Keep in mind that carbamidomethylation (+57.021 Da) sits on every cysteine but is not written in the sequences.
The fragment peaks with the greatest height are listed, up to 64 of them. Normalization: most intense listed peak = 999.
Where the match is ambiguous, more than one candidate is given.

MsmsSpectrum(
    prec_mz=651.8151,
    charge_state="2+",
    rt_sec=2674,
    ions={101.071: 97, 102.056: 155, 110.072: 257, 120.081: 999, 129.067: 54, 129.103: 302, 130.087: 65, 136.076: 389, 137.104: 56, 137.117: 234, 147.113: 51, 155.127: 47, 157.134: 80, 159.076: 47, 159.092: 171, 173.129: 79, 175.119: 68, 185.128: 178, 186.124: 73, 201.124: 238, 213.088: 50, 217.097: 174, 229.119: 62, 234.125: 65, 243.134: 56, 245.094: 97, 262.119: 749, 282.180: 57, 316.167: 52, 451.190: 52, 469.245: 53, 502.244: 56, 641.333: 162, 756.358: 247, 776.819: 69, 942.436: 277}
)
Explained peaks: 120.081 imm(F), 262.119 b2, 942.436 y8, 756.358 y7, 137.117 y1-H2O, 159.092 imm(W), 641.333 y6, 102.056 imm(E), 101.071 imm(Q), 245.094 b2-NH3, 234.125 a2, 129.067 int. AG, 469.245 y4, 155.127 y1
Assignment: FNVWDTAGQEK(+8), firm, 99%
Mods: a heavy SILAC label on K11
Chemical formula: C52[13C]6H83N13[15N]2O19
Bonds covered: 6 of 10
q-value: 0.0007
Measured neutral mass: 1301.616 Da

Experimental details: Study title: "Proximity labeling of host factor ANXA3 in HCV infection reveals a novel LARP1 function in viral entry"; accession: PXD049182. The sample: organism: Homo sapiens; hepatitis C virus; strain: Huh7.5; material: cell lysate streptavidin pull-down; extract: biotinylated proteins, streptavidin enrichment, in-gel trypsin digest. Digestion was done with trypsin. These are HCD spectra acquired on Q Exactive.